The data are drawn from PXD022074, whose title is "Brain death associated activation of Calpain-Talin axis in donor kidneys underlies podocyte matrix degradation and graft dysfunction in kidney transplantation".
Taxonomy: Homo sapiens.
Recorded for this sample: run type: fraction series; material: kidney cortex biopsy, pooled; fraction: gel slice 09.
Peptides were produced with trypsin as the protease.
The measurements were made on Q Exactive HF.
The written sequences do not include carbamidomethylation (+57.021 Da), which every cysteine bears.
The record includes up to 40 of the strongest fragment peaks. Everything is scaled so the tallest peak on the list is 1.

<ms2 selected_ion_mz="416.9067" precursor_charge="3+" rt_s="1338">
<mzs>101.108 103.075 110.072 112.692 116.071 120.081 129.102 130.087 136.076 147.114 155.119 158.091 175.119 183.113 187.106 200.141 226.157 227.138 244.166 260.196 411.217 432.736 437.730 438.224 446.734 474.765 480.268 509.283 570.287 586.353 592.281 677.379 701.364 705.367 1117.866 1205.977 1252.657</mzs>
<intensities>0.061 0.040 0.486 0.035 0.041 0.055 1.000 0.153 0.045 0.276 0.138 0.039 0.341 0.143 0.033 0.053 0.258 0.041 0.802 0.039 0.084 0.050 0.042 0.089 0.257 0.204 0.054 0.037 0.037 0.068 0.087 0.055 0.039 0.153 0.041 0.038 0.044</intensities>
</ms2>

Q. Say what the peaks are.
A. {"147.114": "y1 +K", "244.166": "y2 +P", "586.353": "y6", "474.765": "y10²⁺", "200.141": "b2 +KA", "411.217": "b9²⁺", "446.734": "b10²⁺ +A", "129.102": "y1-H2O", "130.087": "y1-NH3", "226.157": "y2-H2O", "227.138": "y2-NH3", "183.113": "b2-NH3", "437.730": "b10-H2O²⁺", "438.224": "b10-NH3²⁺", "101.108": "a1", "110.072": "H immonium"}

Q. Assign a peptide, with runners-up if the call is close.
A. KATPGAHTGAIPK (99%)

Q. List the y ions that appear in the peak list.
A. y1, y2, y6 and y10.

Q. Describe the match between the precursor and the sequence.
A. That is an error of -0.3 ppm, since the calculated m/z is 416.9068.